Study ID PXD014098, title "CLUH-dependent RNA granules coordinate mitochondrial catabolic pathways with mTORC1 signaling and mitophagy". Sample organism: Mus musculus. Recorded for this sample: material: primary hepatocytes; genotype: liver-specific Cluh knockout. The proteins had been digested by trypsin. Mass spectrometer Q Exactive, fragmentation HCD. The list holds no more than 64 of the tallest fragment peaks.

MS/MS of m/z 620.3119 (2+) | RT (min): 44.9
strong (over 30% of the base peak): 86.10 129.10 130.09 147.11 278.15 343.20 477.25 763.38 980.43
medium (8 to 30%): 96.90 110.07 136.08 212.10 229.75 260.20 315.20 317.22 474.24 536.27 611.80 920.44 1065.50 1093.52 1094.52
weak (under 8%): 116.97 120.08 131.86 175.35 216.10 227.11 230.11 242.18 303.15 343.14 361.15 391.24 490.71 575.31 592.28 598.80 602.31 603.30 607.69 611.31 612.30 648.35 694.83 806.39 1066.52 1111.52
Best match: YRNTLDC[+57.0215]GLK (0.99)
Modified residues: carbamidomethylation on C7; Theoretical neutral mass: 1238.6078 Da; Precursor mass error: +1.2 ppm; Explained intensity: 60%; Protein: Tricarboxylate transport protein, mitochondrial (Slc25a1, Q8JZU2); Position in protein: 256-265; Precursor neutral mass: 1238.609 Da
Peaks accounted for: {"86.10": "imm(L/I)", "129.10": "y1-H2O", "130.09": "y1-NH3", "136.08": "imm(Y)", "147.11": "y1", "216.10": "internal NT", "260.20": "y2", "303.15": "b2-NH3", "317.22": "y3", "477.25": "y4", "592.28": "y5", "611.31": "p-H2O++", "611.80": "p-NH3++", "648.35": "b5", "763.38": "b6", "980.43": "b8", "1093.52": "b9", "1094.52": "b9 M+1"}